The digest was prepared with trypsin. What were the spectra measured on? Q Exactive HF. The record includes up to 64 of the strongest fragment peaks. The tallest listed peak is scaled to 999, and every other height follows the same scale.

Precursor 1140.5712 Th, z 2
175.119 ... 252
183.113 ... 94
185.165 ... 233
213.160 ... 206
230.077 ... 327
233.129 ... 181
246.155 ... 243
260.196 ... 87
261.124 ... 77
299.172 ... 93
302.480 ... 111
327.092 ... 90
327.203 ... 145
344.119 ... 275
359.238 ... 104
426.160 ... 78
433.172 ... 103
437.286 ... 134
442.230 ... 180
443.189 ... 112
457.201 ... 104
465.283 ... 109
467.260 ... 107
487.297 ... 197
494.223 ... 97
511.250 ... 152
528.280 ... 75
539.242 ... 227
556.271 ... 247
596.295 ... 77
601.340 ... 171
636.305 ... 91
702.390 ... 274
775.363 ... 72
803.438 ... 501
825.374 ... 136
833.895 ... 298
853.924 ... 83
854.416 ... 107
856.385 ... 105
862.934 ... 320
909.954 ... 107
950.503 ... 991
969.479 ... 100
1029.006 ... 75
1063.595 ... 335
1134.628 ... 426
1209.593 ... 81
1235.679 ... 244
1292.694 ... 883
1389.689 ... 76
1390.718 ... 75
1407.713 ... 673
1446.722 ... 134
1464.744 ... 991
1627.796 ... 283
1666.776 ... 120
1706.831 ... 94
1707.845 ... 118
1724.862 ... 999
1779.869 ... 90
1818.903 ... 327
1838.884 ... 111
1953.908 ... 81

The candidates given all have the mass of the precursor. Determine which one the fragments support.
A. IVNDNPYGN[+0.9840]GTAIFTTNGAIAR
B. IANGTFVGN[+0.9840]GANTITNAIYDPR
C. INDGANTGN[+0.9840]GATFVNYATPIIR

(A)

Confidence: confident, 99%
Matched peaks: 175.119 y1+; 246.155 y2+; 359.238 y3+; 487.297 y5+; 601.340 y6+; 702.390 y7+; 803.438 y8+; 950.503 y9+; 1063.595 y10+; 1134.628 y11+; 1235.679 y12+; 1292.694 y13+; 1407.713 y14+; 1464.744 y15+; 1627.796 y16+; 1724.862 y17+; 862.934 y17++; 1838.884 y18+; 213.160 b2+; 327.203 b3+; 442.230 b4+; 556.271 b5+; 1446.722 y15-H2O+; 1707.845 y17-NH3+; 853.924 y17-H2O++; 854.416 y17-NH3++; 539.242 b5-NH3+; 636.305 b6-NH3+; 856.385 b8-NH3+; 185.165 a2+; 528.280 a5+; 230.077 int. ND; 233.129 int. PY-CO; 261.124 int. PY; 344.119 int. NDN; 433.172 int. PYGN[+0.9840]; 443.189 int. VNDN